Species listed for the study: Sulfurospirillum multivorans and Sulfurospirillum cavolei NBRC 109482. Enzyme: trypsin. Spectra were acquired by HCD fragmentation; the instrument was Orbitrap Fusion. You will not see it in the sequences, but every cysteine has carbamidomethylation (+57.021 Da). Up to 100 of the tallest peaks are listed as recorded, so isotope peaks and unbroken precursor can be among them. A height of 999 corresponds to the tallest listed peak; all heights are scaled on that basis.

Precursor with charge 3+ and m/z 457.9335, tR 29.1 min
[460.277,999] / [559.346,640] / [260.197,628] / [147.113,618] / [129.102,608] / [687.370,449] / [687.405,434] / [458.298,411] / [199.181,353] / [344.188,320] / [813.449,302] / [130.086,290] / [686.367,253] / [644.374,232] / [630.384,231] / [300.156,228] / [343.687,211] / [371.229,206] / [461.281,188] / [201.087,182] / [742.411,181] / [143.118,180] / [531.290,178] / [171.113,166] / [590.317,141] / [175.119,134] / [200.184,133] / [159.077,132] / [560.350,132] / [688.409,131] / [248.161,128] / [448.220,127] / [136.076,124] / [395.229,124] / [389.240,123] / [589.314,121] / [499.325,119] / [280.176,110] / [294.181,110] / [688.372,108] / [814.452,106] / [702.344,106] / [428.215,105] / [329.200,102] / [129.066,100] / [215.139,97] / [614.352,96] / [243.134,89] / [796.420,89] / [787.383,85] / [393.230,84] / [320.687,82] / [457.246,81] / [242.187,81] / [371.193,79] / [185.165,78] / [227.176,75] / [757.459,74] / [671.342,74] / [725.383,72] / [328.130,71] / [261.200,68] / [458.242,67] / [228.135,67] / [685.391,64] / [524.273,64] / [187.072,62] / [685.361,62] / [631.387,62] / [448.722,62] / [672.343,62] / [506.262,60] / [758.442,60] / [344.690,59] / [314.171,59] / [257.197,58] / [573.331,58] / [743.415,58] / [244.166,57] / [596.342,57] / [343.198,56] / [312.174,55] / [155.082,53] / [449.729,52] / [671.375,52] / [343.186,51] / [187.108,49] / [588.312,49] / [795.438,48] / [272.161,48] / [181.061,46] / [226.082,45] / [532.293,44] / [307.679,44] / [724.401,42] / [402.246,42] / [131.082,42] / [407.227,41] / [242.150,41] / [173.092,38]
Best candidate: KKLEDAGAVAEIK
Chance of being right: 99%
Competing matches: none in contention
Mods: none | Calculated monoisotopic mass: 1370.7769 Da | Backbone bonds with an ion: 10 of 12 | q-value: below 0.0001 | Source protein: Large ribosomal subunit protein bL12 (rplL, A0AA86DYU0) | Measured neutral mass: 1370.779 Da | Residues whose order the peaks leave open: L3-E4
Peak assignments:
129.066 internal AG
129.102 b2^2+
130.086 y1-17
143.118 internal AV-28
147.113 y1
171.113 internal AV
173.092 internal AE-28
187.072 internal DA
201.087 internal AE
215.139 internal LE-28
228.135 internal GAV
242.150 internal AVA
242.187 y2-18
243.134 internal LE
257.197 b2
260.197 y2
261.200 y2 isotope
280.176 y5^2+
300.156 internal VAE
307.679 b5^2+
314.171 internal AEI
343.198 b6^2+
371.193 internal AVAE
371.229 y3-18
389.240 y3
407.227 b8^2+
460.277 y4
461.281 y4 isotope
499.325 b4
559.346 y5
560.350 y5 isotope
596.342 b5-18
614.352 b5
630.384 y6
631.387 y6 isotope
685.391 b6
687.405 y7
688.409 y7 isotope
724.401 b7-18
725.383 b7-17
742.411 b7
743.415 b7 isotope
758.442 y8
795.438 b8-18
796.420 b8-17
813.449 b8
814.452 b8 isotope
Probable co-eluting peptide: SAIIEVQR [z=2] - b2 159.077, y1 175.119, b3 272.161, y3 402.246, y4 531.290, y5 644.374, y6 757.459